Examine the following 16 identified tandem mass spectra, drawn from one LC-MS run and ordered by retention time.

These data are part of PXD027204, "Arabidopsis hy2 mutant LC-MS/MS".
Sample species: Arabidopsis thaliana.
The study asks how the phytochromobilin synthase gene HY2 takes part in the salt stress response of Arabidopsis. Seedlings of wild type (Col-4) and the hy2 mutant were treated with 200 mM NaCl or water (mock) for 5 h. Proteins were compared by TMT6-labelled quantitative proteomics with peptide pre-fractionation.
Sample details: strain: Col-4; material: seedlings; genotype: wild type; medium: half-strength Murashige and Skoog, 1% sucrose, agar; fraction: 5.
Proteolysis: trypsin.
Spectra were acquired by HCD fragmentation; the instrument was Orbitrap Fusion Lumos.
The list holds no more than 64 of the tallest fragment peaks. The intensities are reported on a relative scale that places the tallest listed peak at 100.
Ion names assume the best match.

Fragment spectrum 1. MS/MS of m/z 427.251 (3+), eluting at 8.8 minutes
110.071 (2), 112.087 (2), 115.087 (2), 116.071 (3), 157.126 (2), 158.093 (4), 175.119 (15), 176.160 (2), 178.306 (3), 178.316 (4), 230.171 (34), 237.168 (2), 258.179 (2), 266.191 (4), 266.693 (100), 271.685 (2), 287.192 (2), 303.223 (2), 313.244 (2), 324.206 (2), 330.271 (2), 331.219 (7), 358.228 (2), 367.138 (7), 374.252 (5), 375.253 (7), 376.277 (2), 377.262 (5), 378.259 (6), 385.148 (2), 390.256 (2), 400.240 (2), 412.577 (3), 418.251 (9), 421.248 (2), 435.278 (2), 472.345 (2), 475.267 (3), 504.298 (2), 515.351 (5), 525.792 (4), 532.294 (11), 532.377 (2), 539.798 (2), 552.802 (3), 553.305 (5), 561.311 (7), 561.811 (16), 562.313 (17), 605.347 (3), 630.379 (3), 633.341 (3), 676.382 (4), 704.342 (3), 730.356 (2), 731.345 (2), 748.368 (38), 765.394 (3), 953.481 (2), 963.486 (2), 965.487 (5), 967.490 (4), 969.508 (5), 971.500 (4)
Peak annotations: 175.119 (y1) | 532.377 (y2) | 266.693 (y2 2+) | 324.206 (y3 2+) | 475.267 (y6 2+) | 331.219 (b1) | 418.251 (b2) | 532.294 (b3) | 633.341 (b4) | 748.368 (b5) | 158.093 (y1-NH3) | 515.351 (y2-NH3) | 258.179 (y2-NH3 2+) | 630.379 (y3-NH3) | 400.240 (b2-H2O) | 730.356 (b5-H2O) | 731.345 (b5-NH3) | 303.223 (a1) | 390.256 (a2) | 504.298 (a3) | 605.347 (a4) | 421.248 (precursor-H2O 3+) | 112.087 (immonium R-NH3) | 230.171 (cleaved tag)
Top candidate: (+229.16)-TSNTDK(+229.16)R
Confidence: 99%
Also possible: none

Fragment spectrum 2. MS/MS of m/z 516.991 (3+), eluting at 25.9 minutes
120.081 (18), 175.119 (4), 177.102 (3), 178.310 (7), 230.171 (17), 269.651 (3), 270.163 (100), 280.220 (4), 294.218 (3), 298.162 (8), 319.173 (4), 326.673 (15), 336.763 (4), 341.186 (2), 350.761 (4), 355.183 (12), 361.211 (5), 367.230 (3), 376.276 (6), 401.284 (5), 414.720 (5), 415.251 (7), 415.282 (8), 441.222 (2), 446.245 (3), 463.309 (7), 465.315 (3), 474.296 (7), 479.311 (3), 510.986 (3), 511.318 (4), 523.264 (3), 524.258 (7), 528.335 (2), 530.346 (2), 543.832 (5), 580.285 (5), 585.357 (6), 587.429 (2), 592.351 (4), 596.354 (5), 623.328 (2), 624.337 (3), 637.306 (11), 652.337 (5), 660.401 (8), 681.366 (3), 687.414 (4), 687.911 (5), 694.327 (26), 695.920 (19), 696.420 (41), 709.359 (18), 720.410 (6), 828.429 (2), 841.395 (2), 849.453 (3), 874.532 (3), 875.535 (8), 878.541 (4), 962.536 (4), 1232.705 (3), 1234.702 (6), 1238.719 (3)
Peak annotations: 376.276 (y1) | 463.309 (y2) | 592.351 (y3) | 720.410 (y4) | 849.453 (y5) | 962.536 (y6) | 587.429 (b1) | 294.218 (b1 2+) | 350.761 (b2 2+) | 415.282 (b3 2+) | 479.311 (b4 2+) | 543.832 (b5 2+) | 510.986 (precursor-H2O 3+) | 511.318 (precursor-NH3 3+) | 230.171 (cleaved tag)
Top candidate: (+229.16)-K(+229.16)LEQESK(+229.16)
Confidence: 90%
Also possible: none

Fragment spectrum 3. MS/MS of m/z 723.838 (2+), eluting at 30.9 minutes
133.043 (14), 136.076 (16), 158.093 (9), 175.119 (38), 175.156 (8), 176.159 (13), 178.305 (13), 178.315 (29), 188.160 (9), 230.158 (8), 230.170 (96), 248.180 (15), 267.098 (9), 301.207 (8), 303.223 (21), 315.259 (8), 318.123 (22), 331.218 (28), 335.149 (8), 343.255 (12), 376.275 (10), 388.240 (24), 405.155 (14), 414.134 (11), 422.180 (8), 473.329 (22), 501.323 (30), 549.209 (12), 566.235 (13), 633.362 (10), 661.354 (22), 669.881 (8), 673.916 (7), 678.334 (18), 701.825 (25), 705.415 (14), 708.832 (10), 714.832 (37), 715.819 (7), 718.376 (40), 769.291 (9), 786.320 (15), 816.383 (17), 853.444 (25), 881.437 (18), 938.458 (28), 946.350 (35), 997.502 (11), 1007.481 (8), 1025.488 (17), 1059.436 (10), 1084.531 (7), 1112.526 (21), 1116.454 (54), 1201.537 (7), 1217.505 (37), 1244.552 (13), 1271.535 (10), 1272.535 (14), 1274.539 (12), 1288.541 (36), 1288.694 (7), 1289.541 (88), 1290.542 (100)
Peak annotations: 175.119 (y1) | 335.149 (y2) | 422.180 (y3) | 566.235 (y5) | 786.320 (y7) | 946.350 (y8) | 1059.436 (y9) | 1116.454 (y10) | 331.218 (b1) | 388.240 (b2) | 501.323 (b3) | 661.354 (b4) | 718.376 (b5) | 881.437 (b6) | 938.458 (b7) | 1025.488 (b8) | 1112.526 (b9) | 158.093 (y1-NH3) | 318.123 (y2-NH3) | 405.155 (y3-NH3) | 549.209 (y5-NH3) | 769.291 (y7-NH3) | 1007.481 (b8-H2O) | 303.223 (a1) | 473.329 (a3) | 633.362 (a4) | 853.444 (a6) | 997.502 (a8) | 1084.531 (a9) | 714.832 (precursor-H2O 2+) | 133.043 (immonium C(cam)) | 136.076 (immonium Y) | 230.170 (cleaved tag)
Top candidate: (+229.16)-TGLC(+57.02)GYGSSC(+57.02)R
Confidence: 99%
Also possible: none

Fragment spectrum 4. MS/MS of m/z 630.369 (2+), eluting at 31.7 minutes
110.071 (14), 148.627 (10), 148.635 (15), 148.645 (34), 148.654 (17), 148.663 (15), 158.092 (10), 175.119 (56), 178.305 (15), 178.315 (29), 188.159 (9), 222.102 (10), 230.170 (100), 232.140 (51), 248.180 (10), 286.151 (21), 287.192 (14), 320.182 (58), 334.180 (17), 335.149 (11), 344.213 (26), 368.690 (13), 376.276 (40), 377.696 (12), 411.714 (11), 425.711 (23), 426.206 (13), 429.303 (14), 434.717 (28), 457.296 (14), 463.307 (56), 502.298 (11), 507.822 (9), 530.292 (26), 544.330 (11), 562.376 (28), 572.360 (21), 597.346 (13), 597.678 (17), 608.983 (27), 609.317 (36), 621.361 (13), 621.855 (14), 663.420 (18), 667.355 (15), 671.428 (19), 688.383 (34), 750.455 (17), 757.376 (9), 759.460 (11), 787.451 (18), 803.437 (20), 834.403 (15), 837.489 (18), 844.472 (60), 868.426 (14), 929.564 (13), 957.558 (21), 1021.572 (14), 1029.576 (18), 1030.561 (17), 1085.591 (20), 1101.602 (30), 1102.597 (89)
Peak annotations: 175.119 (y1) | 803.437 (y8) | 287.192 (b1) | 344.213 (b2) | 457.296 (b3) | 544.330 (b4) | 688.383 (b6) | 787.451 (b7) | 844.472 (b8) | 957.558 (b9) | 158.092 (y1-NH3) | 286.151 (y2-NH3) | 429.303 (a3) | 759.460 (a7) | 929.564 (a9) | 621.361 (precursor-H2O 2+) | 621.855 (precursor-NH3 2+) | 230.170 (cleaved tag)
Top candidate: (+229.16)-GGISSGVGIQR
Confidence: 99%
Also possible: none

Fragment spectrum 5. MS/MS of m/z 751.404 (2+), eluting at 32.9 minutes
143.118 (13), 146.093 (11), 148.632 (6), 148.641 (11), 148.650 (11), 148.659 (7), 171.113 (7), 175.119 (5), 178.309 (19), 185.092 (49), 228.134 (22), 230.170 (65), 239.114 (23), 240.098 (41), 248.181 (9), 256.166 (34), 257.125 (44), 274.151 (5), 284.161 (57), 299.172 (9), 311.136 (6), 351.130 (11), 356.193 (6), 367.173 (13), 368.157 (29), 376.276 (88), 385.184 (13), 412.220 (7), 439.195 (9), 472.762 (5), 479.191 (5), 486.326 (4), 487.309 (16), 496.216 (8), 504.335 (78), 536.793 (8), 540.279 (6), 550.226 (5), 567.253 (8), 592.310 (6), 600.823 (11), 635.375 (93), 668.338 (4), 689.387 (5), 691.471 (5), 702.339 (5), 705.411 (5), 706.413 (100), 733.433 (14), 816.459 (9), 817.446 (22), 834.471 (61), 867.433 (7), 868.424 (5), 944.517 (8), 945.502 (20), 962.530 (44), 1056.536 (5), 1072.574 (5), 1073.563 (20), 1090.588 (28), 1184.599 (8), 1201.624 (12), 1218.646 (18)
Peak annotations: 376.276 (y1) | 504.335 (y2) | 635.375 (y3) | 706.413 (y4) | 834.471 (y5) | 962.530 (y6) | 1090.588 (y7) | 1218.646 (y8) | 185.092 (b2) | 284.161 (b3) | 412.220 (b4) | 540.279 (b5) | 668.338 (b6) | 867.433 (b8) | 486.326 (y2-H2O) | 487.309 (y2-NH3) | 689.387 (y4-NH3) | 817.446 (y5-NH3) | 945.502 (y6-NH3) | 1073.563 (y7-NH3) | 1201.624 (y8-NH3) | 256.166 (a3) | 143.118 (int AV-CO) | 171.113 (int AV) | 228.134 (int VQ) | 257.125 (int QQ) | 299.172 (int AVQ) | 356.193 (int VQQ) | 385.184 (int QQQ) | 230.170 (cleaved tag)
Top candidate: (+42.01)-AAVQQQQAMQK(+229.16)
Confidence: 99%
Also possible: none

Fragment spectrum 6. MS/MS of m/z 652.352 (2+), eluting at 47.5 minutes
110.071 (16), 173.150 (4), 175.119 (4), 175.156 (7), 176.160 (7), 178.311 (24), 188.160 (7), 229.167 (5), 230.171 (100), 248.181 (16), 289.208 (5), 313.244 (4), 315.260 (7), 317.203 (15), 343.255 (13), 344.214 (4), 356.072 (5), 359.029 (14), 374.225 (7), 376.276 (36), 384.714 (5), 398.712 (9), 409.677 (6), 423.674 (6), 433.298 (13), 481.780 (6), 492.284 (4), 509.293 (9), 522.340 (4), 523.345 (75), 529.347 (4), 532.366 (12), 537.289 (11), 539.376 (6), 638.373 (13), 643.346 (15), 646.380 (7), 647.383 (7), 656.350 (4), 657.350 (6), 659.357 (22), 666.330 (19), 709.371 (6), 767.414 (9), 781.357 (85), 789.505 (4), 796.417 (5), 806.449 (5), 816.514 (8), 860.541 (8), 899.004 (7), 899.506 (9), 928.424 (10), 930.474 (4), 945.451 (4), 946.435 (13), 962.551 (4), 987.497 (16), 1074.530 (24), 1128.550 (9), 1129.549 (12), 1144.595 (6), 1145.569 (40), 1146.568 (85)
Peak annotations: 376.276 (y1) | 523.345 (y2) | 638.373 (y3) | 767.414 (y4) | 930.474 (y5) | 987.497 (y6) | 317.203 (b1) | 374.225 (b2) | 537.289 (b3) | 666.330 (b4) | 781.357 (b5) | 928.424 (b6) | 289.208 (a1) | 509.293 (a3) | 643.346 (precursor-H2O 2+) | 230.171 (cleaved tag)
Top candidate: (+229.16)-SGYEDFK(+229.16)
Confidence: 99%
Also possible: none

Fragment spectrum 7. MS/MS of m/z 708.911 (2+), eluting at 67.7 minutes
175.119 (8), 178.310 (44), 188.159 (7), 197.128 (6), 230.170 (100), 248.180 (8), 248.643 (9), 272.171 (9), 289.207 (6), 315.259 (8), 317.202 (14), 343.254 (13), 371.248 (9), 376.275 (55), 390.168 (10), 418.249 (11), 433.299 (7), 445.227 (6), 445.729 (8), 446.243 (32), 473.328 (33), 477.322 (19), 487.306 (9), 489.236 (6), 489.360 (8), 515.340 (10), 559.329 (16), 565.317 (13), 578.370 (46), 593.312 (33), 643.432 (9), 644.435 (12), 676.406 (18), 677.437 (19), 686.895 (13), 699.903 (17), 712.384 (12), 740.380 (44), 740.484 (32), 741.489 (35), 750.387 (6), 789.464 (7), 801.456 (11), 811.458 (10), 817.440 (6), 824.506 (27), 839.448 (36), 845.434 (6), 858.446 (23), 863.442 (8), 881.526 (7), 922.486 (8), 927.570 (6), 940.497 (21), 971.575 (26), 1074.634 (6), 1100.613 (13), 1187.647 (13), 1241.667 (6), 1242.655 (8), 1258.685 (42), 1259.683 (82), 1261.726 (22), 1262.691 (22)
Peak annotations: 376.275 (y1) | 477.322 (y2) | 578.370 (y3) | 677.437 (y4) | 824.506 (y5) | 971.575 (y6) | 1100.613 (y7) | 317.202 (b1) | 446.243 (b2) | 593.312 (b3) | 740.380 (b4) | 839.448 (b5) | 940.497 (b6) | 922.486 (b6-H2O) | 289.207 (a1) | 418.249 (a2) | 565.317 (a3) | 712.384 (a4) | 811.458 (a5) | 699.903 (precursor-H2O 2+) | 230.170 (cleaved tag)
Top candidate: (+229.16)-SEFFVTTK(+229.16)
Confidence: 99%
Also possible: none

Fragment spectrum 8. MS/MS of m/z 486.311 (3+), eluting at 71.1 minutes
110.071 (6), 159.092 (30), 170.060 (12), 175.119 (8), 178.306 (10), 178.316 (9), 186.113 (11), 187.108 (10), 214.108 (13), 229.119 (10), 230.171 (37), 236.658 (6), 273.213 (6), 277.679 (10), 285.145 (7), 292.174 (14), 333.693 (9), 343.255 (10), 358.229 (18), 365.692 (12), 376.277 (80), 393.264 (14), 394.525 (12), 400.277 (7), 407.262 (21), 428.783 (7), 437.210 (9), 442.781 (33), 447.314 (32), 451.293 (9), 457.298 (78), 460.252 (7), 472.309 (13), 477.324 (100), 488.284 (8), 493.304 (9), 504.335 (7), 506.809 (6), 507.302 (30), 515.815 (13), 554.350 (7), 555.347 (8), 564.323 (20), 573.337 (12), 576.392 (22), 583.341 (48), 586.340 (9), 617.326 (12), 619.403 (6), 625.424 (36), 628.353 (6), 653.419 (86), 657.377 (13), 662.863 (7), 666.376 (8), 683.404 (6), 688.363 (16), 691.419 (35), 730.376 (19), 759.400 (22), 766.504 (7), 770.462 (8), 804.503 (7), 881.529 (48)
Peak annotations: 376.277 (y1) | 477.324 (y2) | 576.392 (y3) | 691.419 (y4) | 804.503 (y5) | 343.255 (b1) | 400.277 (b2) | 457.298 (b3) | 554.350 (b4) | 653.419 (b5) | 766.504 (b6) | 881.529 (b7) | 625.424 (a5) | 229.119 (int LD) | 230.171 (cleaved tag)
Top candidate: (+229.16)-IGGPVLDVTK(+229.16)
Confidence: 99%
Also possible: none
Probable co-eluting peptide: (+229.16)-EVQALILSPTR [z=3] - 175.119 (y1) | 460.252 (y4) | 573.337 (y5) | 586.340 (b3) | 657.377 (b4) | 770.462 (b5)

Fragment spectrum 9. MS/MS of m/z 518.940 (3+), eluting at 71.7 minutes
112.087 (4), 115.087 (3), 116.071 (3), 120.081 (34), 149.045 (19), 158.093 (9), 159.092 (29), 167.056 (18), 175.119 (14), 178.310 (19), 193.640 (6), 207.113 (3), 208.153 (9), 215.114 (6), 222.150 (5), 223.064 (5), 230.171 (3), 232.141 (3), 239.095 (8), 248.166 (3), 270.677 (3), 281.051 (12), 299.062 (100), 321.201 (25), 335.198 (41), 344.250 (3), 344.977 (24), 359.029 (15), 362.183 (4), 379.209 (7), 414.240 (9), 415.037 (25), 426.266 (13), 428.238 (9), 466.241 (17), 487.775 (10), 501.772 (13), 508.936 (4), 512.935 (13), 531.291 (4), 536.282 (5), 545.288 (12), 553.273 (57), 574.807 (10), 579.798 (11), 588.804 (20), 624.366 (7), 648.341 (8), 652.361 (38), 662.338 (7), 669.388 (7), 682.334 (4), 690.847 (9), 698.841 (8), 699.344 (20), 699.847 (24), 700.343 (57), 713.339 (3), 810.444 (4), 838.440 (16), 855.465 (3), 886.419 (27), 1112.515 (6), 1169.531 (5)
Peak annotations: 175.119 (y1) | 232.141 (y2) | 379.209 (y3) | 466.241 (y4) | 553.273 (y5) | 700.343 (y6) | 886.419 (y7) | 1112.515 (y9) | 1169.531 (y10) | 193.640 (b1 2+) | 222.150 (b2 2+) | 270.677 (b3 2+) | 669.388 (b4) | 335.198 (b4 2+) | 855.465 (b5) | 428.238 (b5 2+) | 501.772 (b6 2+) | 545.288 (b7 2+) | 588.804 (b8 2+) | 662.338 (b9 2+) | 690.847 (b10 2+) | 158.093 (y1-NH3) | 215.114 (y2-NH3) | 362.183 (y3-NH3) | 682.334 (y6-H2O) | 426.266 (b2-NH3) | 652.361 (b4-NH3) | 838.440 (b5-NH3) | 536.282 (b7-H2O 2+) | 579.798 (b8-H2O 2+) | 512.935 (precursor-H2O 3+) | 112.087 (immonium R-NH3) | 120.081 (immonium F) | 159.092 (immonium W) | 230.171 (cleaved tag)
Top candidate: (+229.16)-RGPEWFSSFGR
Confidence: 99%
Also possible: none

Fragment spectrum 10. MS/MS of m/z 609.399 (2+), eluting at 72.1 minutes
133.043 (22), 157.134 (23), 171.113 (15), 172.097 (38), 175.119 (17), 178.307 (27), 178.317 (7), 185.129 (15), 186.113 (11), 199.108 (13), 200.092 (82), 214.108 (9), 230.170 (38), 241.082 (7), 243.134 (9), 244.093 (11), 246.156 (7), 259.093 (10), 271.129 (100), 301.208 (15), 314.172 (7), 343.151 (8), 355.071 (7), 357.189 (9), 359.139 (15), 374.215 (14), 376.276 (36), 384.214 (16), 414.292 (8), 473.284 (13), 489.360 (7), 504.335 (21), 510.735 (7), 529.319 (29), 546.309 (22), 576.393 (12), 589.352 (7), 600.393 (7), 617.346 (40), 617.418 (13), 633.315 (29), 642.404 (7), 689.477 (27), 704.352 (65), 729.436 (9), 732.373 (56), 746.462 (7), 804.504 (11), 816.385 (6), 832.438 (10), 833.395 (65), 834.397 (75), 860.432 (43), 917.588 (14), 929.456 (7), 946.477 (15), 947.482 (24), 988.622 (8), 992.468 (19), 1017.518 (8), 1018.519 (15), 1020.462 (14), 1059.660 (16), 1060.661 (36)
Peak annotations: 376.276 (y1) | 489.360 (y2) | 576.393 (y3) | 689.477 (y4) | 804.504 (y5) | 917.588 (y6) | 301.208 (b1) | 414.292 (b2) | 529.319 (b3) | 642.404 (b4) | 729.436 (b5) | 600.393 (precursor-H2O 2+) | 230.170 (cleaved tag)
Top candidate: (+229.16)-ALDISLK(+229.16)
Confidence: 90%
Also possible: none

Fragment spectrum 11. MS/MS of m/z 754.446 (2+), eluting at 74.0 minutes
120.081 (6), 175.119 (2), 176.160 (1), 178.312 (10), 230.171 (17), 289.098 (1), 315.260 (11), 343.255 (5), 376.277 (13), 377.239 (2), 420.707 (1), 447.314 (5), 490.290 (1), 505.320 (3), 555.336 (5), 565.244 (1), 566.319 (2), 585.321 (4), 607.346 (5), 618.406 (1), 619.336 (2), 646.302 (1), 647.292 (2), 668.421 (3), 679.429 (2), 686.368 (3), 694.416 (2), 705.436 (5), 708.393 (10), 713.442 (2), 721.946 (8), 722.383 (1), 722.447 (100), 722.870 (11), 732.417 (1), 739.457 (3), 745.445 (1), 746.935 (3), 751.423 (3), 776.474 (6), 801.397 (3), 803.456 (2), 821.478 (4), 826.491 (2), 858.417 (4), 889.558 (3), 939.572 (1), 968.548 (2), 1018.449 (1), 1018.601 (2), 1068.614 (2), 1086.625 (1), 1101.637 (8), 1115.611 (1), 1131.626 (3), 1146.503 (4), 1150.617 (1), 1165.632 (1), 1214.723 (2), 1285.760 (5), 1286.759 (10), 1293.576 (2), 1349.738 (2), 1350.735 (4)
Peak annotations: 376.277 (y1) | 505.320 (y2) | 618.406 (y3) | 705.436 (y4) | 776.474 (y5) | 889.558 (y6) | 1018.601 (y7) | 1165.632 (y8) | 343.255 (b1) | 490.290 (b2) | 619.336 (b3) | 732.417 (b4) | 803.456 (b5) | 1101.637 (y8-CH4SO) | 555.336 (b3-CH4SO) | 668.421 (b4-CH4SO) | 739.457 (b5-CH4SO) | 826.491 (b6-CH4SO) | 939.572 (b7-CH4SO) | 1068.614 (b8-CH4SO) | 315.260 (a1) | 722.447 (precursor-CH4SO 2+) | 745.445 (precursor-H2O 2+) | 230.171 (cleaved tag)
Top candidate: (+229.16)-IM(+15.99)EIASLEK(+229.16)
Confidence: 99%
Also possible: none

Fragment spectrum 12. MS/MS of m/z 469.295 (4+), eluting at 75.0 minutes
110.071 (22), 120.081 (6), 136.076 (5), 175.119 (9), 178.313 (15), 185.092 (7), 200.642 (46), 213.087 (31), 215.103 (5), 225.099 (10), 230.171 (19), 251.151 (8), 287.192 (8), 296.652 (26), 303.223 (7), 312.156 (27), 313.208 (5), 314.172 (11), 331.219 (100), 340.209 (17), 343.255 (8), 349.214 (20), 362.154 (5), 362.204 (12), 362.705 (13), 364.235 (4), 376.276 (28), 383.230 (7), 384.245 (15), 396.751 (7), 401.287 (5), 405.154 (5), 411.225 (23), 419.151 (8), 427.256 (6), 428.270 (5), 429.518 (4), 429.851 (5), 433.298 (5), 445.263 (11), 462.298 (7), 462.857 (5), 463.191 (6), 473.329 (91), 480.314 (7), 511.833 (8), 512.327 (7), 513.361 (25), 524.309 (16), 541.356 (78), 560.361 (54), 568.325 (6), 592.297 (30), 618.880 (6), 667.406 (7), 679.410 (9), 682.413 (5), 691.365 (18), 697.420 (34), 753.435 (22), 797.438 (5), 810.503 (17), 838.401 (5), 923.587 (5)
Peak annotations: 376.276 (y1) | 473.329 (y2) | 560.361 (y3) | 697.420 (y4) | 349.214 (y4 2+) | 810.503 (y5) | 923.587 (y6) | 462.298 (y6 2+) | 511.833 (y7 2+) | 618.880 (y9 2+) | 667.406 (y10 2+) | 331.219 (b1) | 428.270 (b2) | 541.356 (b3) | 753.435 (b5) | 679.410 (y4-H2O) | 340.209 (y4-H2O 2+) | 396.751 (y5-H2O 2+) | 303.223 (a1) | 513.361 (a3) | 185.092 (int SP) | 213.087 (int PD) | 215.103 (int DV) | 225.099 (int HS) | 251.151 (int IH) | 312.156 (int PDV) | 314.172 (int DVV) | 364.235 (int IIH) | 411.225 (int PDVV) | 427.256 (int DVVI) | 524.309 (int PDVVI) | 110.071 (immonium H) | 230.171 (cleaved tag)
Top candidate: (+229.16)-TPLPDVVIIHSPK(+229.16)
Confidence: 99%
Also possible: none

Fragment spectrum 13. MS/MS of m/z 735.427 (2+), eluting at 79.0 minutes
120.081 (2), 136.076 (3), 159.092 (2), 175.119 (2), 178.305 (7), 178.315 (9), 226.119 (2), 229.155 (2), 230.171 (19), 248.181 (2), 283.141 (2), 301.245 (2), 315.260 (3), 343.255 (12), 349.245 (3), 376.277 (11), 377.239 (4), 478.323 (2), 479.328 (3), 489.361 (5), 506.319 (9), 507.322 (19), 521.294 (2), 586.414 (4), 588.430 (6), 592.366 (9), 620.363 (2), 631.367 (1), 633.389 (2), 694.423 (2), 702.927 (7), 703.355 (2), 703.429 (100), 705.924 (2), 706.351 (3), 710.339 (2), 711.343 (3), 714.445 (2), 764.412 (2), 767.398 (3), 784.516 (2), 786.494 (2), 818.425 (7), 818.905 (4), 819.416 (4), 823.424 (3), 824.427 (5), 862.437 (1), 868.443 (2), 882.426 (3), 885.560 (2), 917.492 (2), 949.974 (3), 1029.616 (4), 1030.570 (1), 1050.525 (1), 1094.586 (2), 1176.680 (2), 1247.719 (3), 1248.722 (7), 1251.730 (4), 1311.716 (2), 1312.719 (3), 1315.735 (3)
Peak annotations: 376.277 (y1) | 489.361 (y2) | 588.430 (y3) | 377.239 (b1) | 521.294 (b3) | 620.363 (b4) | 767.398 (b5) | 882.426 (b6) | 1094.586 (b8) | 786.494 (y5-CH4SO) | 885.560 (y6-CH4SO) | 1029.616 (y8-CH4SO) | 818.425 (b6-CH4SO) | 917.492 (b7-CH4SO) | 349.245 (a1) | 592.366 (a4) | 703.429 (precursor-CH4SO 2+) | 120.081 (immonium F) | 230.171 (cleaved tag)
Top candidate: (+229.16)-FGSVM(+15.99)DVLK(+229.16)
Confidence: 90%
Also possible: none

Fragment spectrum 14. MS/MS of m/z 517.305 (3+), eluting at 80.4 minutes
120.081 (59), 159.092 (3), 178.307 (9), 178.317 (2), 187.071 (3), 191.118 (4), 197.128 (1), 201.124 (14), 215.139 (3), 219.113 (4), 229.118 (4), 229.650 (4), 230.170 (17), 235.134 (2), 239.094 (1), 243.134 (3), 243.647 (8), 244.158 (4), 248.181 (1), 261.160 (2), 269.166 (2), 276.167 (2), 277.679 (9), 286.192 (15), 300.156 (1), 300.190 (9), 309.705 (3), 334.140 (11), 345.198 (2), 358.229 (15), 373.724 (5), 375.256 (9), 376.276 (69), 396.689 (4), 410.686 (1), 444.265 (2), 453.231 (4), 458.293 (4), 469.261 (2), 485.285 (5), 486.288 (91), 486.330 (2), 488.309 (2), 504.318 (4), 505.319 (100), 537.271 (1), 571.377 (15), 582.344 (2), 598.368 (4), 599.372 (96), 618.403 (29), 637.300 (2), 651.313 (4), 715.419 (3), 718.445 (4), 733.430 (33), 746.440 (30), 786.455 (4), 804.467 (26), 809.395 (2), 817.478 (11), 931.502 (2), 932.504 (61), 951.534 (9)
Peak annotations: 376.276 (y1) | 505.319 (y2) | 618.403 (y3) | 309.705 (y3 2+) | 733.430 (y4) | 804.467 (y5) | 951.534 (y6) | 358.229 (b1) | 486.288 (b2) | 599.372 (b3) | 746.440 (b4) | 817.478 (b5) | 932.504 (b6) | 244.158 (y2-H2O 2+) | 715.419 (y4-H2O) | 786.455 (y5-H2O) | 469.261 (b2-NH3) | 582.344 (b3-NH3) | 458.293 (a2) | 571.377 (a3) | 718.445 (a4) | 187.071 (int AD) | 191.118 (int FA-CO) | 201.124 (int DL-CO) | 215.139 (int LE-CO) | 219.113 (int FA) | 229.118 (int DL) | 243.134 (int LE) | 261.160 (int IF) | 300.156 (int ADL) | 334.140 (int FAD) | 120.081 (immonium F) | 230.170 (cleaved tag)
Top candidate: (+229.16)-QQIFADLEK(+229.16)
Confidence: 99%
Also possible: none

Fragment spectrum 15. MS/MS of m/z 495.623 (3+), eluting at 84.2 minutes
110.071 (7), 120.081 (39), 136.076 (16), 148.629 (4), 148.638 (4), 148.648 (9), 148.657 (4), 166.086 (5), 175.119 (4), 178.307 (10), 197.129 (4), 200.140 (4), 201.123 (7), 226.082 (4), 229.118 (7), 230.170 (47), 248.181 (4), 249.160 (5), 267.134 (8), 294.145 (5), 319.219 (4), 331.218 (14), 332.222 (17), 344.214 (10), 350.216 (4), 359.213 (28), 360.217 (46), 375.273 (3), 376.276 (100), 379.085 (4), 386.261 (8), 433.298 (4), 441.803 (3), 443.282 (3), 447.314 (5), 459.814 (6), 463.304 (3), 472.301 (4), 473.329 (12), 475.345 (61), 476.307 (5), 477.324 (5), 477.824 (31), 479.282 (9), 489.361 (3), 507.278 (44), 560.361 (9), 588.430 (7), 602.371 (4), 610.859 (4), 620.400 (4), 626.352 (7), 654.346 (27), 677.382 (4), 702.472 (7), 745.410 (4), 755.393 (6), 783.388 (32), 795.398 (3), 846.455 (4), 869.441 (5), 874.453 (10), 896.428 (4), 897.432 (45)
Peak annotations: 376.276 (y1) | 475.345 (y2) | 588.430 (y3) | 702.472 (y4) | 344.214 (b1) | 507.278 (b2) | 654.346 (b3) | 783.388 (b4) | 897.432 (b5) | 479.282 (a2) | 626.352 (a3) | 755.393 (a4) | 869.441 (a5) | 120.081 (immonium F) | 136.076 (immonium Y) | 230.170 (cleaved tag)
Top candidate: (+229.16)-NYFENLVK(+229.16)
Confidence: 99%
Also possible: none

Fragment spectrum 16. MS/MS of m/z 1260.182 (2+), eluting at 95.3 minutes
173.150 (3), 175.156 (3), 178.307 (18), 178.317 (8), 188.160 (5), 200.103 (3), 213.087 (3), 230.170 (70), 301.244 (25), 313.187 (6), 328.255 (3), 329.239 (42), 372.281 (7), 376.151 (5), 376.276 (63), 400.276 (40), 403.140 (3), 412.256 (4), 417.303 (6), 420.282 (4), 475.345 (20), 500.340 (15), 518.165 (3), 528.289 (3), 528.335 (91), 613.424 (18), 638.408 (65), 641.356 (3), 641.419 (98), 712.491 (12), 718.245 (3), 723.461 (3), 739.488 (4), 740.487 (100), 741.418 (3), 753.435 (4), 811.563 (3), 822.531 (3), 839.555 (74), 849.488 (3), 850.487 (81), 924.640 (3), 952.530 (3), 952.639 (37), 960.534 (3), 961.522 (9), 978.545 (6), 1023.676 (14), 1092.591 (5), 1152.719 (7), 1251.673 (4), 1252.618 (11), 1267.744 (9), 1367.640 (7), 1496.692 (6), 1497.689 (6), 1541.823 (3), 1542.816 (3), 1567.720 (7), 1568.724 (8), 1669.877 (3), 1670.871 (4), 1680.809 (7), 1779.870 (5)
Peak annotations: 376.276 (y1) | 475.345 (y2) | 638.408 (y3) | 753.435 (y4) | 850.487 (y5) | 978.545 (y6) | 1092.591 (y7) | 1252.618 (y8) | 1367.640 (y9) | 1496.692 (y10) | 1567.720 (y11) | 1680.809 (y12) | 1779.870 (y13) | 329.239 (b1) | 400.276 (b2) | 528.335 (b3) | 641.419 (b4) | 740.487 (b5) | 839.555 (b6) | 952.639 (b7) | 1023.676 (b8) | 1152.719 (b9) | 1267.744 (b10) | 1541.823 (b12) | 1669.877 (b13) | 960.534 (y6-H2O) | 961.522 (y6-NH3) | 723.461 (b5-NH3) | 822.531 (b6-NH3) | 301.244 (a1) | 372.281 (a2) | 500.340 (a3) | 613.424 (a4) | 712.491 (a5) | 811.563 (a6) | 924.640 (a7) | 1251.673 (precursor-NH3 2+) | 200.103 (int AQ) | 213.087 (int PD) | 313.187 (int AQL) | 376.151 (int PDY) | 403.140 (int C(+57.02)NQ) | 412.256 (int AQLV) | 518.165 (int DC(+57.02)NQ) | 230.170 (cleaved tag) | 1497.689 (y10 isotope) | 1542.816 (b12 isotope) | 1568.724 (y11 isotope) | 1670.871 (b13 isotope)
Top candidate: (+229.16)-VAQLVVLAEDC(+57.02)NQPDYVK(+229.16)
Confidence: 99%
Also possible: none